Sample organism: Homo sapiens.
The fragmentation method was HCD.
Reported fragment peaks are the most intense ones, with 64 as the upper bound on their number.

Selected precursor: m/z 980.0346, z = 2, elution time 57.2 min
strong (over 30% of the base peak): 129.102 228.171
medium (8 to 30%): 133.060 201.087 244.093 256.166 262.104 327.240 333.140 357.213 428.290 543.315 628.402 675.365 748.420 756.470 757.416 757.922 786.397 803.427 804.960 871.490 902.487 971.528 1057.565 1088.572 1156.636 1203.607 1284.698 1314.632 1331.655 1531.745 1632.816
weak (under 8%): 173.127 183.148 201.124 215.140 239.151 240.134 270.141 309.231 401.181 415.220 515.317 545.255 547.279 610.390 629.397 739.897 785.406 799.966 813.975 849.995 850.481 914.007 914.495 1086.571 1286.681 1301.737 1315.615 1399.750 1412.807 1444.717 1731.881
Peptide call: VKVTSIQDWVQKTIAEN
How sure: 0.99
Other possibilities: none in contention
Matched intensity: 66%; Bond coverage: 15 of 16; Organism: Homo sapiens; Order not shown by the fragments: V1-K2
Peak assignments:
133.060 y1
262.104 y2
333.140 y3
547.279 y5
675.365 y6
803.427 y7
902.487 y8
1088.572 y9
1203.607 y10
1331.655 y11
1444.717 y12
1531.745 y13
1632.816 y14
1731.881 y15
228.171 b2
327.240 b3
428.290 b4
515.317 b5
628.402 b6
756.470 b7
871.490 b8
1057.565 b9
1156.636 b10
1284.698 b11
1412.807 b12
757.416 b13^2
813.975 b14^2
914.007 b16^2
244.093 y2-18
785.406 y7-18
786.397 y7-17
1314.632 y11-17
309.231 b3-18
610.390 b6-18
748.420 b13-18^2
804.960 b14-18^2
971.528 parent-17^2
173.127 internal VT-28
201.087 internal AE
201.124 internal VT
215.140 internal TI
401.181 internal DWV
415.220 internal TIAE